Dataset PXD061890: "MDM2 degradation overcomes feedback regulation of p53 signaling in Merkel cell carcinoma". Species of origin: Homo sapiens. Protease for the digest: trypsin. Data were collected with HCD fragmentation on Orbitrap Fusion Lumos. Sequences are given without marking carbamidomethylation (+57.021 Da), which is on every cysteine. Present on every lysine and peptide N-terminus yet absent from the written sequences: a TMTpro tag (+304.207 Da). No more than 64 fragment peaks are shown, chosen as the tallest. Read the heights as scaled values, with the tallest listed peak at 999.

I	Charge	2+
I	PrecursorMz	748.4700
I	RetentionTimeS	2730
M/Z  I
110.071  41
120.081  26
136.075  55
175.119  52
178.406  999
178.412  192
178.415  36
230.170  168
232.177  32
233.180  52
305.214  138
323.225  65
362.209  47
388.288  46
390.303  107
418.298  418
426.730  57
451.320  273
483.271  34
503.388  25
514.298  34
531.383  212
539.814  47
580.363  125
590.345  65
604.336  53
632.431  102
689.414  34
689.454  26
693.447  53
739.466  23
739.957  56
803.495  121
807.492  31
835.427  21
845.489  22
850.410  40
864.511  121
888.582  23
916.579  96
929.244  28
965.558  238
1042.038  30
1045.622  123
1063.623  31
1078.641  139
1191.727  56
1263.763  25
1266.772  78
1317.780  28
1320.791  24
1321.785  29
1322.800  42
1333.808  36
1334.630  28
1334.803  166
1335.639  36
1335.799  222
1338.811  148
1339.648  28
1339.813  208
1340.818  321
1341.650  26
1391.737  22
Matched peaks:
y1	451.320
y2	580.363
y3	693.447
y4	807.492
y5	864.511
y6	965.558
y7	1078.641
b1	418.298
b2	531.383
b3	632.431
b4	689.454
b5	803.495
b6	916.579
b7	1045.622
a1	390.303
a2	503.388
a6	888.582
precursor-H2O²⁺	739.466
precursor-NH3²⁺	739.957
tag ion	305.214
Matches:
1. LITGNLEK: very strong
Modified residues: only the fixed ones
Molecular formula: C55[13C]14H120N12[15N]4O19
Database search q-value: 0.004
From protein: Coatomer subunit alpha (COPA, P53621)
Protein positions: 708-715
Protein's organism: Homo sapiens
Order not fixed by the main ion series: none